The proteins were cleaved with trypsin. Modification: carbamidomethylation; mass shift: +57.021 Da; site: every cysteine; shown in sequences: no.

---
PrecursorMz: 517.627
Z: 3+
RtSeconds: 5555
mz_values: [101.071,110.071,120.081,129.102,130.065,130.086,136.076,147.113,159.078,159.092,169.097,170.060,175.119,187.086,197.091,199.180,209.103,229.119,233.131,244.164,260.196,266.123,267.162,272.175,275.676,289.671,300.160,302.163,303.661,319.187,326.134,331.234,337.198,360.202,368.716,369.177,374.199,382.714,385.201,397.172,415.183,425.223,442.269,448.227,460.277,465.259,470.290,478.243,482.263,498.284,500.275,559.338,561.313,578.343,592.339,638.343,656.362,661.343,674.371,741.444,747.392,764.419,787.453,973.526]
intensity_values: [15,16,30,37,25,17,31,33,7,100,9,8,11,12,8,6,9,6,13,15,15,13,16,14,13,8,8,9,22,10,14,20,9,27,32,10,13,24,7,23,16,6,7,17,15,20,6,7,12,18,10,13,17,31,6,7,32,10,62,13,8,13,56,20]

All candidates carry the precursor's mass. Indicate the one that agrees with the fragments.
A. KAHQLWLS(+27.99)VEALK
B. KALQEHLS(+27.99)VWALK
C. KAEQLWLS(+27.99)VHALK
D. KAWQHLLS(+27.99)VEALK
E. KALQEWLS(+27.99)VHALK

A, which is KAHQLWLS(+27.99)VEALK. Totals of matched b and y ions: 15 for A, 3 for B, 3 for C, 9 for D and 3 for E.

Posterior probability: 90%
Annotated peaks:
101.071 → imm(Q)
110.071 → imm(H)
129.102 → y1-H2O
130.086 → y1-NH3
147.113 → y1
159.092 → imm(W)
209.103 → internal-AH
229.119 → internal-LS(+27.99)
233.131 → b4++
260.196 → y2
266.123 → internal-HQ
289.671 → b5++
319.187 → b3-H2O
331.234 → y3
337.198 → b3
374.199 → b6-NH3++
382.714 → b6++
415.183 → internal-S(+27.99)VEA
442.269 → y4-H2O
448.227 → b4-NH3
460.277 → y4
465.259 → b4
559.338 → y5
561.313 → b5-NH3
578.343 → b5
656.362 → y6-H2O
674.371 → y6
747.392 → b6-NH3
764.419 → b6
787.453 → y7
973.526 → y8